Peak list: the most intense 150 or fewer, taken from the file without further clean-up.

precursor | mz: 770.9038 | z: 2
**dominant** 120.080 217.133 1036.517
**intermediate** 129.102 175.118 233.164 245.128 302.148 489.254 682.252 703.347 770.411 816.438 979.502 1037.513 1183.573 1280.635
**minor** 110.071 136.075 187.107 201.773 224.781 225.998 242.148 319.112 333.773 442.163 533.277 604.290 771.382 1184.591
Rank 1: FLPFGYLVDQWR (confident, 99%)
Modified residues: none
Chemical formula: C77H105N17O17
Theoretical neutral mass: 1539.7874 Da
Mass error: +3.6 ppm
Share of listed intensity explained: 73%
Protein: Angiotensin-converting enzyme (ACE, P12821)
Organism: Homo sapiens
Order taken from the database: F1-L2, Q10-W11
What each peak is: F immonium = 120.080; Y immonium = 136.075; y1 = 175.118; internal PF-CO = 217.133; a2 = 233.164; internal PF = 245.128; internal PFG = 302.148; y3 = 489.254; y4 = 604.290; y5 = 703.347; y6 = 816.438; y7 = 979.502; y8 = 1036.517; y8 isotope = 1037.513; y9 = 1183.573; y10 = 1280.635

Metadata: Sample organism: Homo sapiens. The sample: material: urine; clinical group: healthy; extract: protein fraction (ultrafiltration retentate, digested); fraction: fraction 6; method: LC-MS/MS, Q Exactive. Fragmentation used: HCD.